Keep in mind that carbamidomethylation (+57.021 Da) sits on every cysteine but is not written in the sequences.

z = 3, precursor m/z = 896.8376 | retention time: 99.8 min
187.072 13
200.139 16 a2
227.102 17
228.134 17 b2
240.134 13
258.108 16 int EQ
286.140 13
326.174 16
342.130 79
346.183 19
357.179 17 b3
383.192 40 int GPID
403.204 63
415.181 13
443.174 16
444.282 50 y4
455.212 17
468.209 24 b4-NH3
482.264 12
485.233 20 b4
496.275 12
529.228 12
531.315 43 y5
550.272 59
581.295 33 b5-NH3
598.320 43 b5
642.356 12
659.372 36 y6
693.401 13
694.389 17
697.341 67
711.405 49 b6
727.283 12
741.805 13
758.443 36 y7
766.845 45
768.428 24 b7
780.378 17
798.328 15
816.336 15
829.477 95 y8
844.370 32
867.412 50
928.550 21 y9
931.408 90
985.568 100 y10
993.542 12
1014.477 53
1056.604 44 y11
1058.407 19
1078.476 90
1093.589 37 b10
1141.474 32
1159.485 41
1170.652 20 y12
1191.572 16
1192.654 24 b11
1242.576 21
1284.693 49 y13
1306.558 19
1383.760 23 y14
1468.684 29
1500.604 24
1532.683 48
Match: QVEQILGPIDVLVNNAGVAVQSPSLK
Estimated confidence: high, 99%
Formula: C119H202N32O38
Mass error: +1.9 ppm
Share of listed intensity explained: 43%
Organism: Ectocarpus siliculosus
Neutral mass: 2687.491 Da
Stretches of unproven order: Q1-V2, P8-D10, P23-K26
Likely interfering peptide: EGVESEGGAGGQTPEDIFSM[+15.9949]FFGGGGR, charge 3, m/z 897.73; its peaks: 187.072 (b2), 286.140 (b3), 346.183 (y4), 403.204 (y5), 415.181 (b4), 550.272 (y6), 697.341 (y7), 816.336 (b9), 931.408 (y9), 1078.476 (y10), 1159.485 (b13), 1500.604 (b16), 1532.683 (y14)

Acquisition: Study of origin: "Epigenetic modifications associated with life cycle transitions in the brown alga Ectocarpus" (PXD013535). The sample was prepared from Ectocarpus siliculosus. Sample details: strain: Ec32; material: histones from isolated nuclei; extract: acid-extracted histones, SDS-PAGE gel band, protease digest. The protease used was trypsin. Spectra were recorded on Q Exactive HF-X using HCD fragmentation.